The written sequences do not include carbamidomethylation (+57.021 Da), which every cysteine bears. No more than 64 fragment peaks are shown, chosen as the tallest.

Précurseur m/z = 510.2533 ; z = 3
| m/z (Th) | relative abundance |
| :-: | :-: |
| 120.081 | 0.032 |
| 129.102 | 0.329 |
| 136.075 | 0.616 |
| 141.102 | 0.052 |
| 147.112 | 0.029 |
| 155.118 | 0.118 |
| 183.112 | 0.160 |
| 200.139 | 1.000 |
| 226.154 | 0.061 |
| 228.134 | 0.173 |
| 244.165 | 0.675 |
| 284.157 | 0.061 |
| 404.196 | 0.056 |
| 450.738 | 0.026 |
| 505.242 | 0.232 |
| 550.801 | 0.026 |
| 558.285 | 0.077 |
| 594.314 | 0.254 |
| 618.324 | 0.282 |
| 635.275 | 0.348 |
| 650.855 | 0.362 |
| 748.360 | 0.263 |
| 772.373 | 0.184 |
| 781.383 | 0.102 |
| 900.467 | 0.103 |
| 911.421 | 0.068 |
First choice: SDRFELYLTCPK - 99%
Modifications: only the fixed ones; Theoretical neutral mass: 1527.7392 Da; Precursor error: -0.7 ppm; Intensity explained: 54%; From protein: Ribosomal RNA large subunit methyltransferase K/L (rlmL, Q88L39); Taxon: Pseudomonas putida; Precursor neutral mass: 1527.738 Da
Identified fragments: 120.081 [immonium F]; 129.102 [y1-H2O+]; 136.075 [immonium Y]; 147.112 [y1+]; 226.154 [y2-H2O+]; 244.165 [y2+]; 404.196 [y3+]; 505.242 [y4+]; 618.324 [y5+]; 635.275 [b5+]; 748.360 [b6+]; 781.383 [y6+]; 911.421 [b7+]

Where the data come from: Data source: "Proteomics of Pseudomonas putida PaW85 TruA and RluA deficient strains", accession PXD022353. This one is from Pseudomonas putida KT2440. Sample conditions: strain: PaW85 (KT2440 isogenic); material: whole cells; genotype: wild type; medium: M9 glucose + casamino acids; time: mid-log phase. For digestion, trypsin was used. The data come from LTQ Orbitrap XL.